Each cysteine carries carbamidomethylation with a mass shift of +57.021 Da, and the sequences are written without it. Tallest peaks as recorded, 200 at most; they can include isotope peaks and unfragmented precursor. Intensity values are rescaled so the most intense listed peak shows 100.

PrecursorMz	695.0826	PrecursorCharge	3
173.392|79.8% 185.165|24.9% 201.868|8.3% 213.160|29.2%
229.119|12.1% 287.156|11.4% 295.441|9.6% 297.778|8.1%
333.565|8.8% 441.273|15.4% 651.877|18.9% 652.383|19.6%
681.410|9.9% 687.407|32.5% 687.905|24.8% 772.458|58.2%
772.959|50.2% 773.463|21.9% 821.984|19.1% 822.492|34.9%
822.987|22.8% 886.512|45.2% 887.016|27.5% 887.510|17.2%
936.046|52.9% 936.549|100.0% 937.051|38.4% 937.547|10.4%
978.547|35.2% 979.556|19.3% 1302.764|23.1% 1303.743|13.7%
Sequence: LVVEVGIAPVKPAEFVIFR
P(correct): 90%
Molecular formula: C101H163N23O24
Theoretical neutral mass: 2082.2241 Da
Precursor mass error: +0.9 ppm
Protein: Phage tail sheath protein (FEAC_28460, A0A0D8FR14)
Position in protein: 494-512
Precursor neutral mass: 2082.226 Da
Residues the ladder does not order: L1-V2, G6-I7, P9-K11, P12-E14, F15-R19
Fragment assignments: 185.165 a2+, 213.160 b2+, 229.119 int(VE), 441.273 b4+, 651.877 y11++, 652.383 y11++ isotope, 681.410 y5+, 687.407 y12++, 687.905 y12++ isotope, 772.458 y14++, 772.959 y14++ isotope, 773.463 y14++ 2nd isotope, 821.984 y15++, 822.492 y15++ isotope, 822.987 y15++ 2nd isotope, 886.512 y16++, 887.016 y16++ isotope, 887.510 y16++ 2nd isotope, 936.046 y17++, 936.549 y17++ isotope, 937.051 y17++ 2nd isotope, 937.547 y17++ 3rd isotope, 978.547 y8+, 979.556 y8+ isotope, 1302.764 y11+

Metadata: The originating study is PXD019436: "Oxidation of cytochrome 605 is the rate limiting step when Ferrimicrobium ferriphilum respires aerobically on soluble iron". Species: Ferrimicrobium acidiphilum DSM 19497. Experimental condition: run type: fraction series; strain: DSM 19497; material: cells; fraction: basic reverse phase fraction 04. Proteolysis: trypsin. Peptides were fragmented with HCD and the spectra were recorded on Orbitrap Fusion.